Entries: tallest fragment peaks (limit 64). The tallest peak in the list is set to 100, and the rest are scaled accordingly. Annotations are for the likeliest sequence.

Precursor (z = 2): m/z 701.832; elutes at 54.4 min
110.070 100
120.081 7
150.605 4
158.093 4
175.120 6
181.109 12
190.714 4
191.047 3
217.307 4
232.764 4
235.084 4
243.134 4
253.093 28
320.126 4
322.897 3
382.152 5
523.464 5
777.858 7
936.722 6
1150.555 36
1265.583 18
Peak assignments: Imm-H = 110.070, y9 = 1150.555, b2 = 253.093, y10 = 1265.583, Imm-F = 120.081, y1 = 175.120, b3-H2O = 382.152, b2-H2O = 235.084, internal DFG = 320.126, y1-NH3 = 158.093
Leading candidate: HDFGIQYFYGR (90%)
Mods: none
Elemental formula: C67H87N17O17
Calculated mass: 1401.6466 Da
Explained intensity: 79%
Bond coverage: 3 of 10
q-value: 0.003
Protein: DUF5723 domain-containing protein (HMPREF9195_00197, A0AA87TFG8)
Measured neutral mass: 1401.649 Da
Stretches of unproven order: F3-G10

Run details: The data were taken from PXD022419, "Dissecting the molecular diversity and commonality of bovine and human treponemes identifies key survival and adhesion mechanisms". Sample details: material: cell pellet. Proteolysis: trypsin. The experiment used Q Exactive as its mass spectrometer.